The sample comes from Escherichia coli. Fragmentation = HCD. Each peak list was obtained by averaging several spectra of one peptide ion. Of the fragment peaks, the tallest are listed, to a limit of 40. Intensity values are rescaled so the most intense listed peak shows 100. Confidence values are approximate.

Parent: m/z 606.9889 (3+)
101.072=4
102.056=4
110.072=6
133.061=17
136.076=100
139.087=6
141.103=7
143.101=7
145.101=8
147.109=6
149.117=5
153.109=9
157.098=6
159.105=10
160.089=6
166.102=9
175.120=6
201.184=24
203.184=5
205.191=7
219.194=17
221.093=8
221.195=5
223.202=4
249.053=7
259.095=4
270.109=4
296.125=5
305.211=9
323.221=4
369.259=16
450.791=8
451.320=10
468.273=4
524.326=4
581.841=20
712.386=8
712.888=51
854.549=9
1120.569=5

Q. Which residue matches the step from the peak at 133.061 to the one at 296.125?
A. A gap of 163.064 fits tyrosine (Y), residue mass 163.063.

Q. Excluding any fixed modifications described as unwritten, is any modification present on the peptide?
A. Yes. Present: an iTRAQ 8-plex tag on the N-terminus and an iTRAQ 8-plex tag on K1.

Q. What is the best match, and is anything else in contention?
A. [+304.2054]-K[+304.2054]YFDFDVYGG
Match confidence: secure, 99%

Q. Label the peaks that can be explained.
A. 133.061 = y2 | 136.076 = imm(Y) | 221.093 = internal YG | 296.125 = y3 | 305.211 = whole tag | 369.259 = b1²⁺ | 450.791 = b2²⁺ | 524.326 = b3²⁺ | 581.841 = b4²⁺ | 712.888 = b6²⁺

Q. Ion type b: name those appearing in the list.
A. b1, b2, b3, b4 and b6.

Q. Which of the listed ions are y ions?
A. y2 and y3.

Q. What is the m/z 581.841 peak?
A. m/z 581.841 is identified as b4²⁺, representing the first 4 residues (KYFD), charge 2+.